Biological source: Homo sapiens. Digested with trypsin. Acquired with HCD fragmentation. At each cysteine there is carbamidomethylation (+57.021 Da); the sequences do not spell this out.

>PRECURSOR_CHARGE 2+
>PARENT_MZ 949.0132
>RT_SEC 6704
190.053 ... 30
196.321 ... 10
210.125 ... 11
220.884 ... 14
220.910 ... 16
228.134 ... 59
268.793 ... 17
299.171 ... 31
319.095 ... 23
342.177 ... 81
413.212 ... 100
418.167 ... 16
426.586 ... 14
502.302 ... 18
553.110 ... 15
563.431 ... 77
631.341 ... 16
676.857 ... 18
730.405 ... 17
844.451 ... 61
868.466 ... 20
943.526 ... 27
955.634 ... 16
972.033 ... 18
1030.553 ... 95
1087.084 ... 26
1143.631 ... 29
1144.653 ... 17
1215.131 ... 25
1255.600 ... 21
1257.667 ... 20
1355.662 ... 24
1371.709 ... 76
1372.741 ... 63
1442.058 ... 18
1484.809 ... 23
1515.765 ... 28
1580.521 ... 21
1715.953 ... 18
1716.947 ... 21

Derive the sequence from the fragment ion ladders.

Precursor: m/z 949.0132; charge: 2+; neutral mass: 1896.012 Da.

Reading from the C-terminal end, the y series starts at water plus a proton (19.018):
y? 502.302: +483.284 = an unread stretch
y? 631.341: +129.039 = E
y? 730.405: +99.064 = V
y? 844.451: +114.046 = N
y? 943.526: +99.075 = V
y? 1030.553: +87.027 = S
y? 1143.631: +113.078 = L/I
y? 1257.667: +114.036 = N
y? 1371.709: +114.042 = N
y? 1484.809: +113.100 = L/I
Intact peptide (MH+) less the final y ion: 412.21 = an unread stretch

b series (read from the N-terminus; start 1.007, a proton):
b2 228.134: +227.127 = tentatively A + R, or L/I + N, or Q + V, order unknown
b3 342.177: +114.043 = N
b4 413.212: +71.035 = A

So far the sequence reads [gap 227.127]NALNNLSVNVE[gap 483.284], with masses in place of the unread parts. Any L could be I.

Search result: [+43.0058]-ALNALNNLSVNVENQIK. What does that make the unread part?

The gap of 227.127 is [+43.0058]-AL, calculated 227.127.
The gap of 483.284 is NQIK, calculated 483.281.
Peptide mass: 1896.006 Da (calculated).

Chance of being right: 99%
What each peak is: {"y4": 502.302, "y5 +E": 631.341, "y6 +V": 730.405, "y7 +N": 844.451, "y8 +V": 943.526, "y9 +S": 1030.553, "y10 +L": 1143.631, "y11 +N": 1257.667, "y12 +N": 1371.709, "y13 +L": 1484.809, "b2 +[+43.0058]-AL": 228.134, "b3 +N": 342.177, "b4 +A": 413.212, "b2-H2O": 210.125, "int. LNA": 299.171}